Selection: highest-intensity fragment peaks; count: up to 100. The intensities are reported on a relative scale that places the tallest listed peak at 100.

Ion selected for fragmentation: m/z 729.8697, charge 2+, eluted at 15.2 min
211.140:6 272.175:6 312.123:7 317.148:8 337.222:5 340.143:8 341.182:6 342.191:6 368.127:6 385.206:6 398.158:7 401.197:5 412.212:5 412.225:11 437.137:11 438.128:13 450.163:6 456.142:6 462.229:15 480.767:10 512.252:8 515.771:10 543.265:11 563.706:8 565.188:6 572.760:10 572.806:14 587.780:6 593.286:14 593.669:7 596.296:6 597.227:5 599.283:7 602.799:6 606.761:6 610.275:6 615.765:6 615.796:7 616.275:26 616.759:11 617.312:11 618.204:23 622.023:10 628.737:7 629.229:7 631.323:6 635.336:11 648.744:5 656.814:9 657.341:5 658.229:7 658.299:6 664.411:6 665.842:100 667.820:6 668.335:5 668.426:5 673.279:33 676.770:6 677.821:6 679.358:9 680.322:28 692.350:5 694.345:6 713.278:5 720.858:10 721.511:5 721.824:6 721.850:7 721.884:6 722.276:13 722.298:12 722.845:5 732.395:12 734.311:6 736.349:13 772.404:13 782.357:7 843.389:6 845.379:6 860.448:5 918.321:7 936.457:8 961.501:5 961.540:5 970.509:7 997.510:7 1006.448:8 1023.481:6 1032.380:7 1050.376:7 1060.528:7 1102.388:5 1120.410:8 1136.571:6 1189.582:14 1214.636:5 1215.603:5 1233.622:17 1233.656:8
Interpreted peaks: int PLSS at 385.206, y3 at 462.229, y8^2+ at 512.252, y4 at 599.283, y10^2+ at 617.312, b12^2+ at 656.814, y11-NH3^2+ at 657.341, y11^2+ at 665.842, y12^2+ at 694.345, precursor-H2O^2+ at 720.858, y5 at 736.349, b9 at 860.448, y7 at 936.457, b10 at 997.510, y8-NH3 at 1006.448, y8 at 1023.481, y9 at 1136.571, y10-H2O at 1215.603, y10 at 1233.622
Potential peptides:
  AGPPLSSLHHWEK (almost certain, 99%)
Molecular formula: C67H99N19O18 | Matched intensity: 27% | Bonds covered: 10 of 12 | Precursor neutral mass: 1457.725 Da | Residues the ladder does not order: S7-L8, W11-E12

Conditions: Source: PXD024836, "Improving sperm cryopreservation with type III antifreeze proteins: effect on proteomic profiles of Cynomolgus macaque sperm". Protease: trypsin. Instrument for these spectra: timsTOF Pro.